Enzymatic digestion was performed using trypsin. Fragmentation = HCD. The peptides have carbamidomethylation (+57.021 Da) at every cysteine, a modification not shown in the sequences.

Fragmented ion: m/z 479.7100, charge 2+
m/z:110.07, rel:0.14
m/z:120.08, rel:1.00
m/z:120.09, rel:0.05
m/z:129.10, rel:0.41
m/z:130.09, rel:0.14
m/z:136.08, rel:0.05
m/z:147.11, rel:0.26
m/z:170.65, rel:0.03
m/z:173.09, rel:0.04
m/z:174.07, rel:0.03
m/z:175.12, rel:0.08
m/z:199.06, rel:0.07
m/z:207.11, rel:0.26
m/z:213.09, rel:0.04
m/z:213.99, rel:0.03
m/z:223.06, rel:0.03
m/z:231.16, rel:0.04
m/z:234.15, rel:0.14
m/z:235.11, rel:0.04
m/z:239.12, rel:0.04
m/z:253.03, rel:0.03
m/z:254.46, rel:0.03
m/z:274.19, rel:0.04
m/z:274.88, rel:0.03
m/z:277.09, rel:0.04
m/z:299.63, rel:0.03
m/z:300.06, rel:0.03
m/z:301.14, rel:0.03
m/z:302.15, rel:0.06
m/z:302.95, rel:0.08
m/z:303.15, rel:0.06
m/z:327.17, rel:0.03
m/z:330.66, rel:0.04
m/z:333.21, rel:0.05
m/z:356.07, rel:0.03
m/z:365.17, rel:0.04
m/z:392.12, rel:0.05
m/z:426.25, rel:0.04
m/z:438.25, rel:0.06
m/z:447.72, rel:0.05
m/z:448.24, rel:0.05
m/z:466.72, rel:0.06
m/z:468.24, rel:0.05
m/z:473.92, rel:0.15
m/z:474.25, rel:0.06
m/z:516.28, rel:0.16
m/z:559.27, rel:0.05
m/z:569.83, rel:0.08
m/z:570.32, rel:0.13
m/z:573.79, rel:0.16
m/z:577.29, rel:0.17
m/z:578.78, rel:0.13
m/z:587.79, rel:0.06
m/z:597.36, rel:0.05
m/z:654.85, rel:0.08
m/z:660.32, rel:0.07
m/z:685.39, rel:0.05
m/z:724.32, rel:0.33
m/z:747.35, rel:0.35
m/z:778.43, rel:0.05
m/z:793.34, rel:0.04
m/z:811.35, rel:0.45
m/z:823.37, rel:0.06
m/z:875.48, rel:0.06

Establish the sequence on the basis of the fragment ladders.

Neutral precursor mass: 957.405 Da, from m/z 479.7100 at charge 2+.

The y-ion series, read from the C-terminus, with a start of 19.018 (water plus a proton):
y1 147.11: +128.09 = K
y2 234.15: +87.04 = S
y3 333.21: +99.06 = V
y4 448.24: +115.03 = D
y5 577.29: +129.05 = E
y6 724.32: +147.03 = M(+15.99)
y7 811.35: +87.03 = S
Remainder from the last y ion to MH+: 147.06 = F

Spectrum assigned to FSM(ox)EDVSK (calc. 957.411 Da).

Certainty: 90%
Peak labels: 120.08 (imm F); 129.10 (y1-H2O); 130.09 (y1-NH3); 147.11 (y1); 207.11 (a2); 234.15 (y2); 235.11 (b2); 277.09 (int. M(ox)E); 333.21 (y3); 392.12 (int. M(ox)ED); 447.72 (precursor-CH4SO²⁺); 448.24 (y4); 559.27 (y5-H2O); 577.29 (y5); 660.32 (y6-CH4SO); 724.32 (y6); 747.35 (y7-CH4SO); 793.34 (y7-H2O); 811.35 (y7)